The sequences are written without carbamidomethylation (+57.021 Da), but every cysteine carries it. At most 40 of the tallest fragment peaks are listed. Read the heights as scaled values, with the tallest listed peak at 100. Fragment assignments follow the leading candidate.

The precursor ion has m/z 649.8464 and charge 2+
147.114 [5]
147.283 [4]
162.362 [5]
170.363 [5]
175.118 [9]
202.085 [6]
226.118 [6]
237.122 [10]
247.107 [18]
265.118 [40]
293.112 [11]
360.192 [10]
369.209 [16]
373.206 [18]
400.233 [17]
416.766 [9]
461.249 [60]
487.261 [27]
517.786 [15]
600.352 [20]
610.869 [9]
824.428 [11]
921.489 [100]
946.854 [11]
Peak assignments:
921.49	y9
461.25	y9(2+)
265.12	b2
487.26	y5
600.35	y6
247.11	b2-18
400.23	y4
369.21	y7(2+)
517.79	y10(2+)
824.43	y8
237.12	a2
360.19	b3-18
175.12	y1
226.12	internal PGA
Best hit: YTLPSHLSPGAR [0.99]
Calculated monoisotopic mass: 1297.6779 Da
Matched intensity: 81%
Cleavages seen: 8 of 11
Observed mass: 1297.678 Da
Termini: one end was not made by the enzyme
Order not fixed by the main ion series: Y1-T2, P9-A11

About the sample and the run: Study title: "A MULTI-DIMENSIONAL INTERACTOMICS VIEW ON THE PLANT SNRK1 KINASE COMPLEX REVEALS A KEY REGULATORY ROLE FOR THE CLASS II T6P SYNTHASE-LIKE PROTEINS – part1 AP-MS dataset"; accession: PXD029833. Derived from Arabidopsis thaliana. Protease for the digest: trypsin.